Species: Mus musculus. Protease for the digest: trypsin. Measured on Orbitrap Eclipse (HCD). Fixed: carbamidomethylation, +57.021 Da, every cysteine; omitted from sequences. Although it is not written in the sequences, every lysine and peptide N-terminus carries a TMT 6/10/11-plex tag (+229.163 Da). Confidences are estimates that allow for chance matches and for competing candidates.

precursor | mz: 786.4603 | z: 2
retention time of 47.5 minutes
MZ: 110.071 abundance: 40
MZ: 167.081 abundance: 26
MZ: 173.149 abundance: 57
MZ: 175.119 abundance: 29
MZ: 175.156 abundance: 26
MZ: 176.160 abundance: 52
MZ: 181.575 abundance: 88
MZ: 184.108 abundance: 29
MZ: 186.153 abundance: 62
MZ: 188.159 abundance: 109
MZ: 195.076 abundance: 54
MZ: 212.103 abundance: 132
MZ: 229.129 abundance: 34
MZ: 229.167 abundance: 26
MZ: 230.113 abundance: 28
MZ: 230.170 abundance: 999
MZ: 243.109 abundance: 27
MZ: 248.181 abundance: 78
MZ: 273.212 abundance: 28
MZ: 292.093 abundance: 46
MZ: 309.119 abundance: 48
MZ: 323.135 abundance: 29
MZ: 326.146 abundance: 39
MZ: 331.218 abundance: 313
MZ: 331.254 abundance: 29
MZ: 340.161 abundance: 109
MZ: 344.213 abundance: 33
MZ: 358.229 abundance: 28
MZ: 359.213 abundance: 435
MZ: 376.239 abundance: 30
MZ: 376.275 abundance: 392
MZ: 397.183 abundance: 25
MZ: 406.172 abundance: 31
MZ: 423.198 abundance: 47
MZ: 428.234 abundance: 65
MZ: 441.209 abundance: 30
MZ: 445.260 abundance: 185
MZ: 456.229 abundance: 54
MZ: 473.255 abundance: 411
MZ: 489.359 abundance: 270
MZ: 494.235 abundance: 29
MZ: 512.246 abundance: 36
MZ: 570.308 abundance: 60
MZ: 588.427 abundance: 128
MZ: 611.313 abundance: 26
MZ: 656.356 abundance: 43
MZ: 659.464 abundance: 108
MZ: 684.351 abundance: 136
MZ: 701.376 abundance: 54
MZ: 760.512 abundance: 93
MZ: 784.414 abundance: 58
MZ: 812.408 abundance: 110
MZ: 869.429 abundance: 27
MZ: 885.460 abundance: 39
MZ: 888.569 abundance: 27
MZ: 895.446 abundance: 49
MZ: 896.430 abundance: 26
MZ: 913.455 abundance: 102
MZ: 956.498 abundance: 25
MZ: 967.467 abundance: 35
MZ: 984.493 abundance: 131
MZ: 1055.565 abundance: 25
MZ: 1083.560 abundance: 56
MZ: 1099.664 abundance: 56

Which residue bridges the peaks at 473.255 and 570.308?
A gap of 97.053 fits proline (P), residue mass 97.053.

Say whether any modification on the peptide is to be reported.
None to report.

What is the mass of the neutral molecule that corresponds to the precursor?
Take the m/z, subtract 1.00728, multiply what remains by 2, and you get 1570.906 Da.

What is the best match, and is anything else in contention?
ENPNQTAVIK 90%; or GGEQSQPGLLK 5%

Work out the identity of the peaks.
230.170 whole tag; 359.213 b1+; 473.255 b2+; 376.275 y1+; 331.218 a1+; 489.359 y2+; 445.260 a2+; 684.351 b4+; 212.103 int NP; 984.493 b7+; 588.427 y3+; 812.408 b5+; 340.161 int PNQ; 659.464 y4+; 913.455 b6+; 760.512 y5+; 570.308 b3+; 784.414 a5+; 1099.664 y8+; 1083.560 b8+; 456.229 b2-NH3+; 895.446 b6-H2O+; 656.356 a4+; 885.460 a6+; 326.146 int NPN; 512.246 int PNQTA; 967.467 b7-NH3+; 441.209 int PNQT; 184.108 int NP-CO; 230.113 int QT; 888.569 y6+; 243.109 int NQ; 611.313 int PNQTAV; 896.430 b6-NH3+; 956.498 a7+; 1055.565 a8+

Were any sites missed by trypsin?
Count: 0.

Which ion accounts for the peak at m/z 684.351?
The peak at m/z 684.351 belongs to b4+, i.e. the first 4 residues (ENPN), charge 1+.